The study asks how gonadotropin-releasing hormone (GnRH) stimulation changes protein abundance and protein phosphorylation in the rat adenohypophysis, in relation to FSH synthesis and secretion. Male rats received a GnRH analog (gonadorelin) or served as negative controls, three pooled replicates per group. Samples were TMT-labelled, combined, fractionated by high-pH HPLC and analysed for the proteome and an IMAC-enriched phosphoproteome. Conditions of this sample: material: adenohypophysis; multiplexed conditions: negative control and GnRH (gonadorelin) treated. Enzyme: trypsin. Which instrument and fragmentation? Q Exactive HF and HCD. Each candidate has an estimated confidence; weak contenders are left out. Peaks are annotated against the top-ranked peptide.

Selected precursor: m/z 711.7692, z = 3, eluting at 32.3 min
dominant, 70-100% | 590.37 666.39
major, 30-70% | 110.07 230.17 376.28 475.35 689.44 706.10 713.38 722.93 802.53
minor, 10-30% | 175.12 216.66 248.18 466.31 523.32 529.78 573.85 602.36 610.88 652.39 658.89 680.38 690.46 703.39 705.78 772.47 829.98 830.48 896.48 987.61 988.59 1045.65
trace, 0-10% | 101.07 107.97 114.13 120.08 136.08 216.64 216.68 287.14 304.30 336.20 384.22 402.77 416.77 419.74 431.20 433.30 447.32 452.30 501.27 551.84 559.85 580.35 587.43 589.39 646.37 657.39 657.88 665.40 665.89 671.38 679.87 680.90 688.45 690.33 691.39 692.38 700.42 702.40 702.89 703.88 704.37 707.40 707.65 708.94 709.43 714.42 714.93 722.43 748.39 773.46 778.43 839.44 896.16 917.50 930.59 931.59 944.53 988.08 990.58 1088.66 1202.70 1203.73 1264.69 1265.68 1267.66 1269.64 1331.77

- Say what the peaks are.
  376.28 y1
475.35 y2
590.37 y3
689.44 y4
802.53 y5
930.59 y6
987.61 y7
1088.66 y8
1202.70 y9
587.43 b1
416.77 b4^2
931.59 b5
466.31 b5^2
1045.65 b6
523.32 b6^2
573.85 b7^2
1203.73 b8
602.36 b8^2
1331.77 b9
666.39 b9^2
722.93 b10^2
772.47 b11^2
829.98 b12^2
657.39 b9-H2O^2
657.88 b9-NH3^2
714.42 b10-NH3^2
706.10 p-NH3^3
287.14 int(TGQ)
101.07 immonium Q
230.17 whole tag
714.93 b10-NH3^2 M+1
830.48 b12^2 M+1

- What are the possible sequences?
  (tmt)-K(tmt)GSTVNTGQLVDVK(tmt)
Chance of being right: 0.99
Other possibilities: none in contention

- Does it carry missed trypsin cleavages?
  After K1; 1 in total.